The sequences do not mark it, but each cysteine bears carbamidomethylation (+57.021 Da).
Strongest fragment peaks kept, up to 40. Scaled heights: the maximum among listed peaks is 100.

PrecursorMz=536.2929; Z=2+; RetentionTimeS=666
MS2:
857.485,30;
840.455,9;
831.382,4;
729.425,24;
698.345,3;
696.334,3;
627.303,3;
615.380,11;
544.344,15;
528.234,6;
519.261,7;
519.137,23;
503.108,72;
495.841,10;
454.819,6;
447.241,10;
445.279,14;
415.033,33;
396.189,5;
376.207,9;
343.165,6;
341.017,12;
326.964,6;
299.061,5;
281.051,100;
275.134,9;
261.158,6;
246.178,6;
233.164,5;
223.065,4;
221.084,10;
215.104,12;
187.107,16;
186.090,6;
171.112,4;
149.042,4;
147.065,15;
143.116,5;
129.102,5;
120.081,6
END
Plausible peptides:
1. DVQNAVAQVK	0.99
Mods: none
Backbone bonds with an ion: 7 of 9
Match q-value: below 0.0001
Observed mass: 1070.571 Da
Peaks accounted for:
y1-H2O	129.102
a2	187.107
b2	215.104
y2	246.178
b3	343.165
y4	445.279
b5	528.234
y5	544.344
y6	615.380
b6	627.303
b7	698.345
y7	729.425
y8-NH3	840.455
y8	857.485

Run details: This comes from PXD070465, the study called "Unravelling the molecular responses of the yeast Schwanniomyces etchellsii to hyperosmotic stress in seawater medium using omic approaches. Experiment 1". Sample conditions: organism: Schwanniomyces etchellsii; strain: CECT 11406; material: yeast cells. Digestion was done with trypsin. Instrument for these spectra: TripleTOF 6600+.